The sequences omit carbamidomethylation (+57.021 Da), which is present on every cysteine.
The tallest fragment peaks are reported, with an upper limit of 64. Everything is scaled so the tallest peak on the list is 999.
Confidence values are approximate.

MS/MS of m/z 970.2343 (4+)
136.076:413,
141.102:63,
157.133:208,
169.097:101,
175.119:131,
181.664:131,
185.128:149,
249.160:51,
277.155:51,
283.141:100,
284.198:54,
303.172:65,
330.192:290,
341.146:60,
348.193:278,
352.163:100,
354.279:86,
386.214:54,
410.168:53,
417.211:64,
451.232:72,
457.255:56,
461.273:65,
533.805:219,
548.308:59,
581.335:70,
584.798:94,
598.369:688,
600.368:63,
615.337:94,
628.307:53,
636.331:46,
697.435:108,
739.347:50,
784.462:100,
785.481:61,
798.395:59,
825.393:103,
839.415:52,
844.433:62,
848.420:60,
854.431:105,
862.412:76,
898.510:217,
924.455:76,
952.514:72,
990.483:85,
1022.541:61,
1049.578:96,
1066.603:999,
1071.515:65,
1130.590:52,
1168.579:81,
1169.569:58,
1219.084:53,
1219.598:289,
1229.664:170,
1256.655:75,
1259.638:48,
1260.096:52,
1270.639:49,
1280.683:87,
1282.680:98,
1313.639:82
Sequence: AIYLSGW(kyn)QVAGDANLSGHTYPDQSLYPANSVPQVVR (prob. 35%)
Peak assignments: 136.076 is immonium Y | 141.102 is internal PA-CO | 157.133 is a2 | 169.097 is internal PA | 175.119 is y1 | 185.128 is b2 | 249.160 is internal IY-CO | 277.155 is internal IY | 283.141 is internal PAN | 341.146 is internal PDQ | 348.193 is b3 | 461.273 is b4 | 533.805 is y10++ | 548.308 is b5 | 581.335 is y5-NH3 | 598.369 is y5 | 615.337 is y11++ | 697.435 is y6 | 784.462 is y7 | 898.510 is y8 | 952.514 is y9-NH3 | 1022.541 is b9 | 1049.578 is y10-NH3 | 1066.603 is y10 | 1229.664 is y11

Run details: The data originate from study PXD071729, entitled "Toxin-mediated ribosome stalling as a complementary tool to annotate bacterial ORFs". Derived from Mycobacterium tuberculosis H37Rv. The protein sample was treated with trypsin for digestion. Acquisition instrument: Orbitrap Eclipse.